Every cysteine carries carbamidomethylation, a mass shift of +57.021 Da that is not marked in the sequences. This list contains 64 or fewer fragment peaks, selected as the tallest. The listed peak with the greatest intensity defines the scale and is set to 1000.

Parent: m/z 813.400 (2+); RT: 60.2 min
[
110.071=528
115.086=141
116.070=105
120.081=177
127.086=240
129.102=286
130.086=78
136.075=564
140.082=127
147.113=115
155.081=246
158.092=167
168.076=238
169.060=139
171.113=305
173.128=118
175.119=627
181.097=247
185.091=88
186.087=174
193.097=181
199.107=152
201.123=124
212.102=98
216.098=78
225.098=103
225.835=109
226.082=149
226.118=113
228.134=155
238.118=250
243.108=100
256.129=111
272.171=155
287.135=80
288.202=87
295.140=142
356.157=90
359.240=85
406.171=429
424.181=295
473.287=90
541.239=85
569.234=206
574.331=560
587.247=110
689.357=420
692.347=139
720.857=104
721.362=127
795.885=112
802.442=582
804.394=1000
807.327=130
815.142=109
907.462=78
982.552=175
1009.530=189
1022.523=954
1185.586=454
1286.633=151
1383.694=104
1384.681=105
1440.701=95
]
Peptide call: no peptide assigned

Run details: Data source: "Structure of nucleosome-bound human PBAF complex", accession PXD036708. The sample was obtained from Homo sapiens. Conditions of this sample: strain: Expi293F; material: purified recombinant PBAF complex bound to acetylated nucleosome; treatment: DSS cross-linking with ADP-BeF3. Digestion of the proteins employed trypsin. Fragmentation was carried out by HCD, with Q Exactive as the instrument.